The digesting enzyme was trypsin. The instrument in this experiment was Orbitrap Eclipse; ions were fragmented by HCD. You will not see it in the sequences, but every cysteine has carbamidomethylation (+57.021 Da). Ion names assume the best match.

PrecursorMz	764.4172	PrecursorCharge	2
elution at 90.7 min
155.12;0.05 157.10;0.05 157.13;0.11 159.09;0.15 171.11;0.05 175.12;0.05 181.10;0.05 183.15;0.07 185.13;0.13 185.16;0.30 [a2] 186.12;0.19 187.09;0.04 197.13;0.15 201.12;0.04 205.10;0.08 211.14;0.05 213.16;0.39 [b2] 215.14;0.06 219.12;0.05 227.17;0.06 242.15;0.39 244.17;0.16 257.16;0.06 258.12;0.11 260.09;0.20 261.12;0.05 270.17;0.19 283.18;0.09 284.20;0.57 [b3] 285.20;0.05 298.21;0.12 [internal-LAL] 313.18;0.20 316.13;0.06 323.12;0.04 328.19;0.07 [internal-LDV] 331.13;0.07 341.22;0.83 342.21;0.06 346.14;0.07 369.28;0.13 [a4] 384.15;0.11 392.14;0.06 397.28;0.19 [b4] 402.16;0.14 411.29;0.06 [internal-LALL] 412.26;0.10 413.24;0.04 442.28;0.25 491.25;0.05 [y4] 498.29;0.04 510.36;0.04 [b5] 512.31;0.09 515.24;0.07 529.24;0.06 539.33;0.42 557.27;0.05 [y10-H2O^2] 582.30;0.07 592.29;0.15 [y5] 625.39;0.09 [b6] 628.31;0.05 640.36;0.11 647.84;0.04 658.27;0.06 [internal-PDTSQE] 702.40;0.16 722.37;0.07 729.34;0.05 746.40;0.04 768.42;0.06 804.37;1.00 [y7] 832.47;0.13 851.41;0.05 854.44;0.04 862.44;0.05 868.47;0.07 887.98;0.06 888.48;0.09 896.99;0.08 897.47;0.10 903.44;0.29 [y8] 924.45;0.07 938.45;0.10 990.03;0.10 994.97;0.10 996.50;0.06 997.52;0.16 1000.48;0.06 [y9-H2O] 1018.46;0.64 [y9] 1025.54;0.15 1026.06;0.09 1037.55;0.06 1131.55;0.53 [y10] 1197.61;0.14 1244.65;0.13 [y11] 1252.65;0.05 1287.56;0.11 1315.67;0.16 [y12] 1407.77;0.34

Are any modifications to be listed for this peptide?
None.

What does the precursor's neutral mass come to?
1526.820 Da, calculated as (m/z − 1.00728) × 2.

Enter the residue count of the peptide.
14 residues in total.

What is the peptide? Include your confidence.
VLALLDVPDTSQEK, 99%
Probable second peptide in the scan: AAVAWEAGKPLSIEEVEVAPPK, 3+, precursor 764.41. Ions: b3 242.15, y2 244.17, b4 313.18, y3 341.22, y4 412.26, b6 628.31, y6 640.36, y8 868.47, y9 997.52, y13 1407.77